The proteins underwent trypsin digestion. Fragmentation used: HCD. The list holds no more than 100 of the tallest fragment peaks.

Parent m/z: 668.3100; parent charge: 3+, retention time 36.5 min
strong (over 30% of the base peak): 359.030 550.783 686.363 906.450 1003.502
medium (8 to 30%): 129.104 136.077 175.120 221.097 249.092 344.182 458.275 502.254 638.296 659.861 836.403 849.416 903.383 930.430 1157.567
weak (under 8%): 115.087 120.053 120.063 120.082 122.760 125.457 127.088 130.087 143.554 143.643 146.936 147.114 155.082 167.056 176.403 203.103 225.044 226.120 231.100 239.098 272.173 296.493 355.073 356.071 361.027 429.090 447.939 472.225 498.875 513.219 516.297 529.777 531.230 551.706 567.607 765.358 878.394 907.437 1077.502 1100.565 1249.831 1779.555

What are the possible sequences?
M(+15.99)TPQGPSMGPPGYGGNPSVR
Confidence in the match: highly likely
Not ruled out: none in contention

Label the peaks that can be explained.
127.088 = internal GP-CO | 136.077 = Imm-Y | 155.082 = internal GP | 175.120 = y1 | 221.097 = a2 | 226.120 = internal PQ | 249.092 = b2 | 458.275 = y4 | 472.225 = internal PPGYG | 502.254 = y10++ | 513.219 = b5-H2O | 531.230 = b5 | 550.783 = y11++ | 686.363 = y7 | 765.358 = y16++ | 849.416 = y8 | 903.383 = b9 | 906.450 = y9 | 1003.502 = y10 | 1100.565 = y11 | 1157.567 = y12

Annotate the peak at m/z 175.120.
m/z 175.120 is due to y1, that is, the last residue (R), charge 1+.

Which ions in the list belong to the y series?
y1, y4, y7, y8, y9, y10, y11, y12 and y16.

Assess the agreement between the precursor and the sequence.
Compared with the calculated m/z (668.3085), the error amounts to +2.2 ppm.

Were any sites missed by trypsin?
There are none.